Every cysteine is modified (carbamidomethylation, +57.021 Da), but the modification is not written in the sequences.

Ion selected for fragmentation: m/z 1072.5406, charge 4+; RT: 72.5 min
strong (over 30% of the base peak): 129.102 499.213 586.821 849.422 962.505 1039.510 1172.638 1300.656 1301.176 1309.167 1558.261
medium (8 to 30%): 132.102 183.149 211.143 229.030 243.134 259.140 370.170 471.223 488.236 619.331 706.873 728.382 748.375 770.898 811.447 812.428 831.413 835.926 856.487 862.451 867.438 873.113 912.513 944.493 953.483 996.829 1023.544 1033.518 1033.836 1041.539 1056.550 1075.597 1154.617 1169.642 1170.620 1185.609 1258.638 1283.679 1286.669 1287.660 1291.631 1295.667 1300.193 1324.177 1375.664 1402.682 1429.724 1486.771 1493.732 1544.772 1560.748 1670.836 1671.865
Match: KVLEEEKEAINQETVQQRDTFTPSGQEPILTEKETEL
Probability correct: 99%
PTMs: none
Molecular formula: C184H300N48O69
Calculated monoisotopic mass: 4286.1442 Da
Precursor mass error: -2.5 ppm
Matched intensity: 65%
Cleavages seen: 18 of 36
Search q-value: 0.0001
Protein match: Microtubule-associated protein 2 (MAP2, P11137)
Organism: Homo sapiens
Residues the ladder does not order: K1-E6, E8-A9, Q12-E13, T14-F21, P23-S24, K33-E36
Interpreted peaks: 132.102 -> y1; 619.331 -> y5; 748.375 -> y6; 849.422 -> y7; 962.505 -> y8; 1075.597 -> y9; 1172.638 -> y10; 586.821 -> y10++; 1429.724 -> y12; 1486.771 -> y13; 1670.836 -> y15; 835.926 -> y15++; 728.382 -> b6; 856.487 -> b7; 1056.550 -> b9; 1169.642 -> b10; 1283.679 -> b11; 770.898 -> b13++; 1258.638 -> b21++; 1309.167 -> b22++; 873.113 -> b22+++; 953.483 -> b25+++; 1493.732 -> b26++; 1558.261 -> b27++; 243.134 -> y2-H2O; 831.413 -> y7-H2O; 944.493 -> y8-H2O; 1154.617 -> y10-H2O; 706.873 -> y12-NH3++; 211.143 -> b2-NH3; 812.428 -> b14-H2O++; 862.451 -> b15-NH3++; 1300.656 -> b22-NH3++; 370.170 -> internal PSGQ; 488.236 -> internal TEKE; 499.213 -> internal PSGQE

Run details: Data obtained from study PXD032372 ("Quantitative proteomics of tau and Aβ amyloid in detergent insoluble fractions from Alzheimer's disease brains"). Biological source: Homo sapiens. Proteins were digested with Lys-N. Which instrument and fragmentation? Orbitrap Eclipse and HCD.